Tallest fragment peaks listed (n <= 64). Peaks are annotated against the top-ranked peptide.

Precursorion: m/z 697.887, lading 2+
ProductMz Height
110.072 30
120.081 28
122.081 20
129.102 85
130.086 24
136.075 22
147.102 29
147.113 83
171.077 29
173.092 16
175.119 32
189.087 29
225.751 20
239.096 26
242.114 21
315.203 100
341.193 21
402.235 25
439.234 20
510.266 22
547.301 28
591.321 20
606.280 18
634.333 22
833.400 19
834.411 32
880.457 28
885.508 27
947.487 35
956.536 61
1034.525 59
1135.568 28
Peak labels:
immonium H 110.072
y1-H2O 129.102
y1-NH3 130.086
y1 147.113
internal-TS-H2O 171.077
internal-TS 189.087
y3 315.203
y4 402.235
b4 439.234
b5 510.266
y10^2 547.301
b8 880.457
y8 885.508
y9 956.536
Proposed peptide: ITSHALQELSPAK, 99%
Modified residues: none
Theoretical neutral mass: 1393.7565 Da
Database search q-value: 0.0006
Protein: protein-serine/threonine phosphatase (A0A3Q7GP46)
Species: Solanum lycopersicum
Measured neutral mass: 1393.759 Da
Order not fixed by the main ion series: I1-S3, L6-E8, P11-A12

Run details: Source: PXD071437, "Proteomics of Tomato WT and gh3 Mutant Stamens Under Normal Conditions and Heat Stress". Species sampled: Solanum lycopersicum. The sample: strain: Micro-Tom; material: stamens from 10 mm floral buds. Protease: trypsin. Tandem mass spectra were obtained on Q Exactive.